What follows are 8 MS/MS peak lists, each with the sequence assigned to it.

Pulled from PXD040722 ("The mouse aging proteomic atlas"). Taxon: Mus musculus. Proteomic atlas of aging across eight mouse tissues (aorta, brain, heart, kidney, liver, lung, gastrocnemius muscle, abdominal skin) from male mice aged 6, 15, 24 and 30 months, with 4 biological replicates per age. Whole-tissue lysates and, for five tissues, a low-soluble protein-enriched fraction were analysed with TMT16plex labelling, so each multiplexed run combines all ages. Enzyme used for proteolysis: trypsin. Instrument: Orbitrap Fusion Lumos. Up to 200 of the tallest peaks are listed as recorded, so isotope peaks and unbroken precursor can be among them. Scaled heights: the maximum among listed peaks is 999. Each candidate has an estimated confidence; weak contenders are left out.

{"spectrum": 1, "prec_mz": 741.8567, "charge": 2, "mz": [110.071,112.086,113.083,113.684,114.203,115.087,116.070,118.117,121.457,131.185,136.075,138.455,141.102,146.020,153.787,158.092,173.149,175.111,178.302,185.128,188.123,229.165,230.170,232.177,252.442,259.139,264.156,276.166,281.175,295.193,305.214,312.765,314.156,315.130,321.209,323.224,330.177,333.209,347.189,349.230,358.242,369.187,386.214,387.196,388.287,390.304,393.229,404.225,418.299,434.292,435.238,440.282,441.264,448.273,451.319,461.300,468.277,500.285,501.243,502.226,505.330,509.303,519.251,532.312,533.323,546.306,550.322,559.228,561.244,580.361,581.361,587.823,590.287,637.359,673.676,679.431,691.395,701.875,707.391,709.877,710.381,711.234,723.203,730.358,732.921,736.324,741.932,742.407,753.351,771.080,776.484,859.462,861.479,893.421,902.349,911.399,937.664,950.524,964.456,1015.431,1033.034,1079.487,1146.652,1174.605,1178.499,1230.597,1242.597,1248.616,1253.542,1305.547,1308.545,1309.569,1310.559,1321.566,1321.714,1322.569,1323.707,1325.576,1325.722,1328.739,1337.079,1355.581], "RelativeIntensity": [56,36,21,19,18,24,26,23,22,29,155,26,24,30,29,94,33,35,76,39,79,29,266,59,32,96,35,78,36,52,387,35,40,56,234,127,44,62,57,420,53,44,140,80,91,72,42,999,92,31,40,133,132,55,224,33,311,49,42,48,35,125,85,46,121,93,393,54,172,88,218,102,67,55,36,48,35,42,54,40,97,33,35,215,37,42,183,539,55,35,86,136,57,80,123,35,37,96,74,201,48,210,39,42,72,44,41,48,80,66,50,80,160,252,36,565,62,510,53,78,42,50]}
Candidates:
1. [+304.2071]-YIC[+45.9877]YADQTR [90%]
Ions assigned: [(112.09, "Imm-R-NH3"), (136.08, "Imm-Y"), (158.09, "y(1)-NH3"), (259.14, "y(2)-NH3"), (276.17, "y(2)"), (305.21, "tag ion"), (315.13, "ADQ internal"), (386.21, "y(3)-H2O"), (387.20, "y(3)-NH3"), (404.23, "y(3)"), (440.28, "a(1)"), (468.28, "b(1)"), (501.24, "y(4)-H2O"), (502.23, "y(4)-NH3"), (519.25, "y(4)"), (581.36, "b(2)"), (590.29, "y(5)"), (730.36, "b(3)"), (736.32, "y(6)-NH3"), (753.35, "y(6)"), (893.42, "b(4)"), (902.35, "y(7)"), (964.46, "b(5)"), (1015.43, "y(8)"), (1079.49, "b(6)")]

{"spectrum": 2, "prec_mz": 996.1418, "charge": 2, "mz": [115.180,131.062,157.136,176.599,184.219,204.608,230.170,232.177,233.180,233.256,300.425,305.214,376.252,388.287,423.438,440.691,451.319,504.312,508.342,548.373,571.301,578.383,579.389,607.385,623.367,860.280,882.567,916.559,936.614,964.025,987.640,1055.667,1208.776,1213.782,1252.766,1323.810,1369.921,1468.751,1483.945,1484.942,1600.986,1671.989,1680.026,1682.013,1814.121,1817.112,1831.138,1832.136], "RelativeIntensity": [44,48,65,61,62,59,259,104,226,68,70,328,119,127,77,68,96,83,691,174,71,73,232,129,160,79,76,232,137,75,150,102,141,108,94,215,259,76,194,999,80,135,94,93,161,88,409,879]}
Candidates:
1. (+304.21)-AQK(+304.21)K(+304.21)DGK(+304.21) [99%]
Ions assigned: [(305.21, "tag ion"), (376.25, "b(1)"), (451.32, "y(1)"), (504.31, "b(2)"), (508.34, "y(2)"), (623.37, "y(3)"), (936.61, "b(3)"), (987.64, "precursor-NH3 2+"), (1055.67, "y(4)"), (1483.95, "b(5)")]

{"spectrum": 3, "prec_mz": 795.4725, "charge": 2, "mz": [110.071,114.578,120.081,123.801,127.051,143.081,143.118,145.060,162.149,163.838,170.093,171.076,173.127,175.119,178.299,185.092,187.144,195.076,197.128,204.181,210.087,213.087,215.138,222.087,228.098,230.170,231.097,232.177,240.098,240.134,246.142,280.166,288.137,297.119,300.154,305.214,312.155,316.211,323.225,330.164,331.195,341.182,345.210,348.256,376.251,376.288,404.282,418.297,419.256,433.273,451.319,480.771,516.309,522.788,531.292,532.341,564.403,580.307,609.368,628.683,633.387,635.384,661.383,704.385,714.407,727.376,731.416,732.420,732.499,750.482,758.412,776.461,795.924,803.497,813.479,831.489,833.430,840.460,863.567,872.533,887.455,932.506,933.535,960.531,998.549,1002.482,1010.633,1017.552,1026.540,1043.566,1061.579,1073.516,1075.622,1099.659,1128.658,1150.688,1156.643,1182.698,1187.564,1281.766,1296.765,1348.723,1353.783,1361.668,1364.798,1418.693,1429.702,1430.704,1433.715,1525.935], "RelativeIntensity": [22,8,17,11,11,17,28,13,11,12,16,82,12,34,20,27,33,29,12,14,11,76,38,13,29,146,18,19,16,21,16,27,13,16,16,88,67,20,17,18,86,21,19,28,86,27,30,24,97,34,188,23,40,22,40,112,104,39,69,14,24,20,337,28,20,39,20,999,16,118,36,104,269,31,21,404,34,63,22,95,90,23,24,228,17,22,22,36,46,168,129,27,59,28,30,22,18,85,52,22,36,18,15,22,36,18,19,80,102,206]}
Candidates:
1. (+304.21)-AGM(+15.99)FLWIK(+304.21) [90%]
Ions assigned: [(120.08, "Imm-F"), (305.21, "tag ion"), (348.26, "a(1)"), (376.25, "b(1)"), (433.27, "b(2)"), (451.32, "y(1)"), (516.31, "b(3)-CH4SO"), (564.40, "y(2)"), (580.31, "b(3)"), (727.38, "b(4)"), (750.48, "y(3)"), (776.46, "b(5)-CH4SO"), (840.46, "b(5)"), (863.57, "y(4)"), (998.55, "a(6)"), (1010.63, "y(5)"), (1026.54, "b(6)"), (1075.62, "b(7)-CH4SO"), (1150.69, "y(7)-CH4SO")]

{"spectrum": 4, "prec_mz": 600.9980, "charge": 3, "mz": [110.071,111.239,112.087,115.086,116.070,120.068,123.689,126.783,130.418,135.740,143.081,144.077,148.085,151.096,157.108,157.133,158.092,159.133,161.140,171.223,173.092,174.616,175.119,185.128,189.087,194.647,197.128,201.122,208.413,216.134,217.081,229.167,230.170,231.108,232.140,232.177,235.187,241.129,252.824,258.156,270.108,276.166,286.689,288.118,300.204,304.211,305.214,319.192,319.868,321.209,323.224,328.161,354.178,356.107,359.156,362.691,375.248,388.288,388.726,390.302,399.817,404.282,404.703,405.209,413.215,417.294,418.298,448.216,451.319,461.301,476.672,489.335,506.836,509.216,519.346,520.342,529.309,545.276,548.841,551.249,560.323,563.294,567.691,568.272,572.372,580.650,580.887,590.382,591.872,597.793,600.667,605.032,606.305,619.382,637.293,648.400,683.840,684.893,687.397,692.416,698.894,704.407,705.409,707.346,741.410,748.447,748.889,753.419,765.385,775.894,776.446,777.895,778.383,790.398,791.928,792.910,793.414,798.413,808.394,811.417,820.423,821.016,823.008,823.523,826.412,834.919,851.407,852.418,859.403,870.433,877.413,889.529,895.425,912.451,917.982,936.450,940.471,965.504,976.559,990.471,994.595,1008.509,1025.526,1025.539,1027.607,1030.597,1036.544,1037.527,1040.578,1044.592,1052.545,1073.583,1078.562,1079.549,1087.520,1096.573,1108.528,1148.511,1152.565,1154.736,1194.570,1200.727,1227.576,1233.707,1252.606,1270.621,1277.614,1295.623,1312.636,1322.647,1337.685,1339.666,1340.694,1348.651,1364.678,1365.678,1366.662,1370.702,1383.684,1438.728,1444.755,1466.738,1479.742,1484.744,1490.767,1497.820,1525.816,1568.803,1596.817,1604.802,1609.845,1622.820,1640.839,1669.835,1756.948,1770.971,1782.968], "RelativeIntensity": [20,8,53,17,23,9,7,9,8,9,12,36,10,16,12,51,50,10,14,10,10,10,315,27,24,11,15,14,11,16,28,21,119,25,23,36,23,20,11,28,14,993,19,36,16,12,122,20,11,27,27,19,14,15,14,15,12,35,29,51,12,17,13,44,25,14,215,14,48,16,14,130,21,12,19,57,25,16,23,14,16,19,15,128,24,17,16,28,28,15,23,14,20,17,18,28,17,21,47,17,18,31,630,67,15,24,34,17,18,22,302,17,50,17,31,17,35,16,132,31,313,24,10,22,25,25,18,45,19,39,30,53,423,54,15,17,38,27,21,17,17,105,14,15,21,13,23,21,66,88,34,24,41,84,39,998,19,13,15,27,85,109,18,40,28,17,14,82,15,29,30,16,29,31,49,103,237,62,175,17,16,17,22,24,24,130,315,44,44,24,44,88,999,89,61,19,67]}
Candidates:
1. (+304.21)-IATDALSTRYETR [99%]
Ions assigned: [(112.09, "Imm-R-NH3"), (157.11, "y(1)-H2O"), (157.13, "AL-CO internal"), (158.09, "y(1)-NH3"), (173.09, "AT internal"), (175.12, "y(1)"), (185.13, "AL internal"), (189.09, "ST internal"), (201.12, "LS internal"), (217.08, "TD internal"), (258.16, "y(2)-H2O"), (270.11, "ATD-H2O internal"), (276.17, "y(2)"), (288.12, "ATD internal"), (305.21, "tag ion"), (354.18, "y(5)-NH3 2+"), (359.16, "ATDA internal"), (362.69, "y(5) 2+"), (390.30, "a(1)"), (404.70, "y(6)-NH3 2+"), (405.21, "y(3)"), (413.22, "y(6) 2+"), (418.30, "b(1)"), (448.22, "y(7)-NH3 2+"), (489.34, "b(2)"), (551.25, "y(4)-NH3"), (568.27, "y(4)"), (572.37, "b(3)-H2O"), (590.38, "b(3)"), (597.79, "y(10)-NH3 2+"), (606.31, "y(10) 2+"), (687.40, "b(4)-H2O"), (698.89, "b(10) 2+"), (705.41, "b(4)"), (707.35, "y(5)-NH3"), (748.45, "a(5)"), (776.45, "b(5)"), (808.39, "y(6)-NH3"), (889.53, "b(6)"), (895.43, "y(7)-NH3"), (912.45, "y(7)"), (976.56, "b(7)"), (1008.51, "y(8)-NH3"), (1025.54, "y(8)"), (1078.56, "y(9)-H2O"), (1079.55, "y(9)-NH3"), (1096.57, "y(9)"), (1194.57, "y(10)-NH3"), (1233.71, "b(9)"), (1295.62, "y(11)-NH3"), (1312.64, "y(11)"), (1365.68, "y(12)-H2O"), (1366.66, "y(12)-NH3"), (1383.68, "y(12)"), (1497.82, "a(11)"), (1525.82, "b(11)"), (1609.85, "b(12)-NH3")]

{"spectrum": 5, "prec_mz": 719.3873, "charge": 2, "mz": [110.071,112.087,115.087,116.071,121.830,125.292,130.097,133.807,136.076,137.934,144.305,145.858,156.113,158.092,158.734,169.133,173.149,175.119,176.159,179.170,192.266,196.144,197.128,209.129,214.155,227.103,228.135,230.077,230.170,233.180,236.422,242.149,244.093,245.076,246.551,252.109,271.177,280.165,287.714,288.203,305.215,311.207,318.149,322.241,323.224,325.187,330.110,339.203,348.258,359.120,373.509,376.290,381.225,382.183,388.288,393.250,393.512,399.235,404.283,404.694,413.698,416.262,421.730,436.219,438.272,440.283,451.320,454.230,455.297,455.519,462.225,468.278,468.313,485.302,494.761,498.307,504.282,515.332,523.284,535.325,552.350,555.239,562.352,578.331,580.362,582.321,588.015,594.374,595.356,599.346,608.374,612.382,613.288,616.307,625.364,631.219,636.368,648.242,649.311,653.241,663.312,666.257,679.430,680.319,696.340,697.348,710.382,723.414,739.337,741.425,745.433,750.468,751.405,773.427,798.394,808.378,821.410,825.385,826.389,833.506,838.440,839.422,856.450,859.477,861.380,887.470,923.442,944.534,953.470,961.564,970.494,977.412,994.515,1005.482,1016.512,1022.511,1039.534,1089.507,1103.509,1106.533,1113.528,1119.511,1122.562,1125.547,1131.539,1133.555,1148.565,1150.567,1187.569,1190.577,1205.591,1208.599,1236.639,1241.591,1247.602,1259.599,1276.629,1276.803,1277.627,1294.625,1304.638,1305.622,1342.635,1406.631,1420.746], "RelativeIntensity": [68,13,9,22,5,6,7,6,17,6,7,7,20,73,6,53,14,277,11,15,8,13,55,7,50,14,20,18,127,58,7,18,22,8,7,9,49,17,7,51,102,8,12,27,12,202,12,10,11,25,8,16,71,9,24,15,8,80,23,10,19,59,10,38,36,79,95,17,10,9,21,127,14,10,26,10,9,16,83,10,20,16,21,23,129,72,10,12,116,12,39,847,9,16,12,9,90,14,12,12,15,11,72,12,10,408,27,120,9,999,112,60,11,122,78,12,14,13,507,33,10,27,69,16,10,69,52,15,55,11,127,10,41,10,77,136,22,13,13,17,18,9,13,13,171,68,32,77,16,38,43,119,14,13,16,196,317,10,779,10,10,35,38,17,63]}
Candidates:
1. (+304.21)-YNDEPVQIR [99%]
Ions assigned: [(112.09, "Imm-R-NH3"), (136.08, "Imm-Y"), (158.09, "y(1)-NH3"), (169.13, "PV-CO internal"), (175.12, "y(1)"), (197.13, "PV internal"), (214.16, "QI-CO internal"), (227.10, "EP internal"), (228.14, "VQ internal"), (230.08, "ND internal"), (242.15, "QI internal"), (245.08, "DE internal"), (271.18, "y(2)-NH3"), (288.20, "y(2)"), (305.22, "tag ion"), (325.19, "PVQ internal"), (359.12, "NDE internal"), (399.24, "y(3)-NH3"), (416.26, "y(3)"), (438.27, "PVQI internal"), (440.28, "a(1)"), (454.23, "EPVQ internal"), (468.28, "b(1)"), (498.31, "y(4)-NH3"), (515.33, "y(4)"), (582.32, "b(2)"), (595.36, "y(5)-NH3"), (612.38, "y(5)"), (680.32, "b(3)-NH3"), (697.35, "b(3)"), (710.38, "precursor-H2O 2+"), (723.41, "y(6)-H2O"), (741.43, "y(6)"), (798.39, "a(4)"), (808.38, "b(4)-H2O"), (826.39, "b(4)"), (838.44, "y(7)-H2O"), (839.42, "y(7)-NH3"), (856.45, "y(7)"), (923.44, "b(5)"), (953.47, "y(8)-NH3"), (970.49, "y(8)"), (994.52, "a(6)"), (1005.48, "b(6)-NH3"), (1022.51, "b(6)"), (1150.57, "b(7)")]

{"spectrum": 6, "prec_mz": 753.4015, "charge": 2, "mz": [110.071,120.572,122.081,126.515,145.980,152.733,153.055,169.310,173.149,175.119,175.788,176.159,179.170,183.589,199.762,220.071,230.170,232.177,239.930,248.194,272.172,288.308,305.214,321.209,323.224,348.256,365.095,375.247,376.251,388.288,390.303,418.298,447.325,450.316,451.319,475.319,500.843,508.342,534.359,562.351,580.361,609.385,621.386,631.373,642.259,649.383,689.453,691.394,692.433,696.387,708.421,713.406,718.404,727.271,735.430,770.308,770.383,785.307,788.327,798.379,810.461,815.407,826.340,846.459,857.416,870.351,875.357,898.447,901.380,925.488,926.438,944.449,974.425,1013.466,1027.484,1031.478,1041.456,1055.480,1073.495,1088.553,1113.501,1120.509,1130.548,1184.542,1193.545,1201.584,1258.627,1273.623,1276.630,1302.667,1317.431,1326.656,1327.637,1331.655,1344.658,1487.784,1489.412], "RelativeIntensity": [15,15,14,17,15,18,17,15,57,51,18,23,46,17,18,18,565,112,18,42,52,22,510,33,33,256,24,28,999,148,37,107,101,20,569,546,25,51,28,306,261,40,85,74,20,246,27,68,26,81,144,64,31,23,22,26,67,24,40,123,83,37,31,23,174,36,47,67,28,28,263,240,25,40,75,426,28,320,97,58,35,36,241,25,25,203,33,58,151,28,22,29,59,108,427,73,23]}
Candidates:
1. [+304.2071]-AVSSC[+45.9877]QEK[+304.2071] [90%]
Ions assigned: [(305.21, "tag ion"), (348.26, "a(1)"), (365.10, "SC[+45.9877]Q internal"), (376.25, "b(1)"), (447.33, "a(2)"), (451.32, "y(1)"), (475.32, "b(2)"), (534.36, "a(3)"), (562.35, "b(3)"), (580.36, "y(2)"), (621.39, "a(4)"), (631.37, "b(4)-H2O"), (649.38, "b(4)"), (691.39, "y(3)-NH3"), (708.42, "y(3)"), (770.38, "a(5)"), (798.38, "b(5)"), (857.42, "y(4)"), (898.45, "a(6)"), (926.44, "b(6)"), (944.45, "y(5)"), (1013.47, "y(6)-H2O"), (1027.48, "a(7)"), (1031.48, "y(6)"), (1055.48, "b(7)"), (1130.55, "y(7)")]

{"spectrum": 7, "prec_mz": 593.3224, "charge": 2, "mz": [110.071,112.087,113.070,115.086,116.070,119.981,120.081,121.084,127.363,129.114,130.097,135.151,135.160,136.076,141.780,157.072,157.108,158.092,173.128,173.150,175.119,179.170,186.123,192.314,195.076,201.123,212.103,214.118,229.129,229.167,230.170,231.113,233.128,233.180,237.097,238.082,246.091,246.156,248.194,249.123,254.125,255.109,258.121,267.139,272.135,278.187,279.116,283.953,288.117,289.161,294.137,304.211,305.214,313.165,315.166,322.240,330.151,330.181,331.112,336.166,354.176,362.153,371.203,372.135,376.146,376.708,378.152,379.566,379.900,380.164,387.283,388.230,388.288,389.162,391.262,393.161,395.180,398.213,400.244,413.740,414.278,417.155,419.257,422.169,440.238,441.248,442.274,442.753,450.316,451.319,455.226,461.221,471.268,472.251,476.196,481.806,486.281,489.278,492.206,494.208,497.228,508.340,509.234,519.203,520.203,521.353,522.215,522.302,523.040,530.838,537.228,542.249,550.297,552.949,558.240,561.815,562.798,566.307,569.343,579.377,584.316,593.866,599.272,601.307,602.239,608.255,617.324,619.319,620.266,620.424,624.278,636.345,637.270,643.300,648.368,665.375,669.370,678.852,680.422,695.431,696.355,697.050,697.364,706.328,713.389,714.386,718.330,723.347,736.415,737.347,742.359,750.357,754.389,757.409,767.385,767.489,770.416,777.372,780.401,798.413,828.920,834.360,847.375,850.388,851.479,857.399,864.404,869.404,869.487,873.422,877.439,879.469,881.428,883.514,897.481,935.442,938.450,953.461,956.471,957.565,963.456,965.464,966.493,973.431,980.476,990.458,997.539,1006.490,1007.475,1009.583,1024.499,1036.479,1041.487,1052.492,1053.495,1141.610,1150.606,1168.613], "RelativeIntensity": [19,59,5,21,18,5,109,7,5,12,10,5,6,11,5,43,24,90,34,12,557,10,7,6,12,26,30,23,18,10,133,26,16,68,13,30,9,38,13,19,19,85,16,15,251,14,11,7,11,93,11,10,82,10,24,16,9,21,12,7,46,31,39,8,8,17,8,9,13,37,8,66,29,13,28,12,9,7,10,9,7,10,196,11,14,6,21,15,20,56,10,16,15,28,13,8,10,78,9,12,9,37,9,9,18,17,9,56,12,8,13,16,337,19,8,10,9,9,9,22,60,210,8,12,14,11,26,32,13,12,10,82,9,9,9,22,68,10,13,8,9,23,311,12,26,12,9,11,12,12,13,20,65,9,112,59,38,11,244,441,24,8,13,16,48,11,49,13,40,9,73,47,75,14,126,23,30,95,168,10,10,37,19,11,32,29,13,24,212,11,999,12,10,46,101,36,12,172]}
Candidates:
1. (+304.21)-NMFTVNR [99%]
Ions assigned: [(112.09, "Imm-R-NH3"), (120.08, "Imm-F"), (121.08, "Imm-F 13C"), (129.11, "Imm-R"), (135.15, "reporter ion"), (135.16, "reporter ion"), (157.11, "y(1)-H2O"), (158.09, "y(1)-NH3"), (173.13, "TV-CO internal"), (175.12, "y(1)"), (186.12, "VN-CO internal"), (201.12, "TV internal"), (214.12, "VN internal"), (231.11, "FT-H2O internal"), (249.12, "FT internal"), (272.14, "y(2)-NH3"), (279.12, "MF internal"), (289.16, "y(2)"), (305.21, "tag ion"), (315.17, "TVN internal"), (362.15, "MFT-H2O internal"), (371.20, "y(3)-NH3"), (380.16, "MFT internal"), (388.23, "y(3)"), (391.26, "a(1)"), (419.26, "b(1)"), (471.27, "y(4)-H2O"), (472.25, "y(4)-NH3"), (489.28, "y(4)"), (522.30, "a(2)"), (550.30, "b(2)"), (584.32, "precursor-H2O 2+"), (619.32, "y(5)-NH3"), (636.35, "y(5)"), (669.37, "a(3)"), (697.36, "b(3)"), (750.36, "y(6)-NH3"), (767.39, "y(6)"), (770.42, "a(4)"), (780.40, "b(4)-H2O"), (798.41, "b(4)"), (869.49, "a(5)"), (879.47, "b(5)-H2O"), (897.48, "b(5)")]

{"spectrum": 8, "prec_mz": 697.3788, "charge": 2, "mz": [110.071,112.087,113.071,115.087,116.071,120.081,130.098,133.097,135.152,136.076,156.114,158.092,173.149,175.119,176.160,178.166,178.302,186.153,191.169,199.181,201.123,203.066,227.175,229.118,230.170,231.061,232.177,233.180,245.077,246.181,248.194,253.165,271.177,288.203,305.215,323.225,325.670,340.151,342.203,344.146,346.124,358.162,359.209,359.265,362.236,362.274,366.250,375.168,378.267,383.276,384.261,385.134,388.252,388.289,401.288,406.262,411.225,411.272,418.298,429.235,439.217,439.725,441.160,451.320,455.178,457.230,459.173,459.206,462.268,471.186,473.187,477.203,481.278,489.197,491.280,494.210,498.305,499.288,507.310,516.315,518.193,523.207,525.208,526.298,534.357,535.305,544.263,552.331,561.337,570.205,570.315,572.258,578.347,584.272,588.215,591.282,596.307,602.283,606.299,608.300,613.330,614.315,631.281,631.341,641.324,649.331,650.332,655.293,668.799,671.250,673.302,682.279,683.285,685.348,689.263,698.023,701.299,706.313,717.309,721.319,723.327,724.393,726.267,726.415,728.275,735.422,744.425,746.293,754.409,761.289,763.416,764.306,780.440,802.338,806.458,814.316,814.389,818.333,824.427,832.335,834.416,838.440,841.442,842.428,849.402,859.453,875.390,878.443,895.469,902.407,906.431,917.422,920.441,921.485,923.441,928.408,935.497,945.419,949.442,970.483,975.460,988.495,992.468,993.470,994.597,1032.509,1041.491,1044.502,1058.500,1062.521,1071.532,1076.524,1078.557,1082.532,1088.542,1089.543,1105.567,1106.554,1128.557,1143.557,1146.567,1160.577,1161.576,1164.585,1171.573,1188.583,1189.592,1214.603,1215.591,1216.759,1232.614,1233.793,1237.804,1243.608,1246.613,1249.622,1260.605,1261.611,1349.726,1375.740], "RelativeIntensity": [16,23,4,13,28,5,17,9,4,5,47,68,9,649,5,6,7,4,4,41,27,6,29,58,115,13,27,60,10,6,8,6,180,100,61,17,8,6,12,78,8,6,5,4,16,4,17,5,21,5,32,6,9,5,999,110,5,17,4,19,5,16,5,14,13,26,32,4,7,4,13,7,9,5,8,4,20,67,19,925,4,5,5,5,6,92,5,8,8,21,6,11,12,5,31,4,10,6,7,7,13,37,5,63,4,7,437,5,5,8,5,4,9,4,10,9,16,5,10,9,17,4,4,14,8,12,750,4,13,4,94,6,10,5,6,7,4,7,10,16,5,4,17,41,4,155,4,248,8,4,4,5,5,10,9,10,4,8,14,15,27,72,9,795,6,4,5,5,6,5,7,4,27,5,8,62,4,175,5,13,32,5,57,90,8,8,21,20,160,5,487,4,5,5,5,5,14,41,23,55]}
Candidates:
1. (+304.21)-TEDLDDIIR [99%]
Ions assigned: [(112.09, "Imm-R-NH3"), (135.15, "reporter ion"), (158.09, "y(1)-NH3"), (175.12, "y(1)"), (199.18, "II-CO internal"), (201.12, "DL-CO internal"), (203.07, "DD-CO internal"), (227.18, "II internal"), (229.12, "DL internal"), (231.06, "DD internal"), (245.08, "ED internal"), (271.18, "y(2)-NH3"), (288.20, "y(2)"), (305.22, "tag ion"), (340.15, "EDL-H2O internal"), (342.20, "DII internal"), (344.15, "DLD internal"), (358.16, "EDL internal"), (378.27, "a(1)"), (383.28, "y(3)-H2O"), (384.26, "y(3)-NH3"), (401.29, "y(3)"), (406.26, "b(1)"), (457.23, "LDDI internal"), (459.17, "DLDD internal"), (473.19, "EDLD internal"), (498.31, "y(4)-H2O"), (499.29, "y(4)-NH3"), (507.31, "a(2)"), (516.32, "y(4)"), (535.31, "b(2)"), (613.33, "y(5)-H2O"), (614.32, "y(5)-NH3"), (631.34, "y(5)"), (650.33, "b(3)"), (726.42, "y(6)-H2O"), (735.42, "a(4)"), (744.43, "y(6)"), (763.42, "b(4)"), (841.44, "y(7)-H2O"), (842.43, "y(7)-NH3"), (859.45, "y(7)"), (878.44, "b(5)"), (970.48, "y(8)-H2O"), (975.46, "b(6)-H2O"), (988.50, "y(8)"), (993.47, "b(6)"), (1078.56, "a(7)"), (1088.54, "b(7)-H2O"), (1106.55, "b(7)")]